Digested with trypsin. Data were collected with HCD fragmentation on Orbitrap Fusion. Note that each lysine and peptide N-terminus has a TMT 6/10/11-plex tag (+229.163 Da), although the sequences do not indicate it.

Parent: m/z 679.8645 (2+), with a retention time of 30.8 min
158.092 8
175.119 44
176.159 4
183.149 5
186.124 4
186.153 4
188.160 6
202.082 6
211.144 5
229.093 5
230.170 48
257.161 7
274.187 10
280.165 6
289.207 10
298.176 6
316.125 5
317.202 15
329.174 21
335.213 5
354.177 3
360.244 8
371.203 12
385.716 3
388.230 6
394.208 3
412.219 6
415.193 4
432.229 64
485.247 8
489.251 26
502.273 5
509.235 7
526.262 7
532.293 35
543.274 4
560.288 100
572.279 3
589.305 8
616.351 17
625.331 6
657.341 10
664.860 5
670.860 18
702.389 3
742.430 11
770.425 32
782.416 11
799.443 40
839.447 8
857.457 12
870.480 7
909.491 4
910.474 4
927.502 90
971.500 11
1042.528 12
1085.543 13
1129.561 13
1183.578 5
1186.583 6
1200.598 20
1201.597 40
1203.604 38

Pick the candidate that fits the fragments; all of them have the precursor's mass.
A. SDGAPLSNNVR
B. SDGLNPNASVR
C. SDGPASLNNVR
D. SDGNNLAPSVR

SDGAPLSNNVR, choice A. Matching the b and y ions to the spectrum gives 19 for A, 9 for B, 15 for C and 9 for D.

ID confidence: near certain
Explained peaks: 175.12 -> y1, 274.19 -> y2, 388.23 -> y3, 502.27 -> y4, 589.31 -> y5, 702.39 -> y6, 799.44 -> y7, 870.48 -> y8, 927.50 -> y9, 1042.53 -> y10, 317.20 -> b1, 432.23 -> b2, 489.25 -> b3, 560.29 -> b4, 657.34 -> b5, 770.43 -> b6, 857.46 -> b7, 971.50 -> b8, 1085.54 -> b9, 158.09 -> y1-NH3, 257.16 -> y2-NH3, 371.20 -> y3-NH3, 485.25 -> y4-NH3, 572.28 -> y5-NH3, 782.42 -> y7-NH3, 909.49 -> y9-H2O, 910.47 -> y9-NH3, 839.45 -> b7-H2O, 289.21 -> a1, 532.29 -> a4, 742.43 -> a6, 670.86 -> precursor-H2O++, 183.15 -> internal-PL-CO, 202.08 -> internal-SN, 211.14 -> internal-PL, 229.09 -> internal-NN, 280.17 -> internal-PLS-H2O, 298.18 -> internal-PLS, 316.13 -> internal-SNN, 412.22 -> internal-PLSN, 415.19 -> internal-SNNV, 526.26 -> internal-PLSNN, 625.33 -> internal-PLSNNV, 230.17 -> whole tag